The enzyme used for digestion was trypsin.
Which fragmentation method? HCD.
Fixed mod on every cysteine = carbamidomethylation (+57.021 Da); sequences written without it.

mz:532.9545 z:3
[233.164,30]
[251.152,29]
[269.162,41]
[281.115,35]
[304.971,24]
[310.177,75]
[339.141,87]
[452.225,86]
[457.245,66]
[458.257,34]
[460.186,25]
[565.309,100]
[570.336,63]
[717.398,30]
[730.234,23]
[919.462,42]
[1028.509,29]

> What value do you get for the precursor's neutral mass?
It comes to 1595.842 Da, via (m/z − 1.00728) × 3.

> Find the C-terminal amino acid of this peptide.
That is lysine (K).

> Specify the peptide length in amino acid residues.
13 residues in total.

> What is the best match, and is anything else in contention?
- SNHLLLDSFLFYK, 0.99

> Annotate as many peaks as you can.
565.309: b5 | 339.141: b3 | 452.225: b4 | 310.177: y2 | 457.245: y3 | 919.462: y7 | 717.398: y5 | 251.152: int. HL

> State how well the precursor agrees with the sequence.
Theory gives m/z 532.9522; the error is then +4.3 ppm.

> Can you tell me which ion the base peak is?
m/z 565.309 corresponds to b5, i.e. the first 5 residues (SNHLL), charge 1+.

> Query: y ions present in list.
y2, y3, y5 and y7.